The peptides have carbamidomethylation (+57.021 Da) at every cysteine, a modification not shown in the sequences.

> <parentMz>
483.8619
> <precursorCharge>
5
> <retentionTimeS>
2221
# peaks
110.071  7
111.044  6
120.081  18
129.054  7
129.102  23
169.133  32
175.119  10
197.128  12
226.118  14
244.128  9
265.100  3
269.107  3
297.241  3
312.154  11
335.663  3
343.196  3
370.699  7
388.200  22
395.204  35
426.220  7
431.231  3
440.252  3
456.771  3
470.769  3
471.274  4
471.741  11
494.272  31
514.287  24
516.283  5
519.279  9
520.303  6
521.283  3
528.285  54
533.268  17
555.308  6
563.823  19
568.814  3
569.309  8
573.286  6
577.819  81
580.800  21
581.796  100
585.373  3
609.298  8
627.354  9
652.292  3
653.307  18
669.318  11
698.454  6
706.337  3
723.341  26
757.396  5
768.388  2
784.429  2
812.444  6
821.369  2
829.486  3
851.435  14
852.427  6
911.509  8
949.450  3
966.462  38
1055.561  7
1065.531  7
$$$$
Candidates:
* [+43.0058]-VTKTFHGAGLVVPVDKNDVGYR (0.99)
Modifications: carbamylation on the N-terminus
Share of listed intensity explained: 75%
Bond coverage: 14 of 21
Taxon: Homo sapiens
Fragment assignments:
175.119: y1
395.204: y3
494.272: y4
609.298: y5
723.341: y6
851.435: y7
426.220: y7^2
966.462: y8
1065.531: y9
533.268: y9^2
581.796: y10^2
388.200: y10^3
244.128: b2
757.396: b6
471.741: b9^2
1055.561: b10
528.285: b10^2
577.819: b11^2
627.354: b12^2
573.286: y10-17^2
226.118: b2-18
519.279: b10-18^2
568.814: b11-18^2
569.309: b11-17^2
169.133: int VP-28
197.128: int VP
312.154: int PVD
343.196: int VDK
440.252: int PVDK
669.318: int PVDKND
110.071: imm. H
120.081: imm. F

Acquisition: Sample species: Homo sapiens. Ion dissociation was performed by HCD.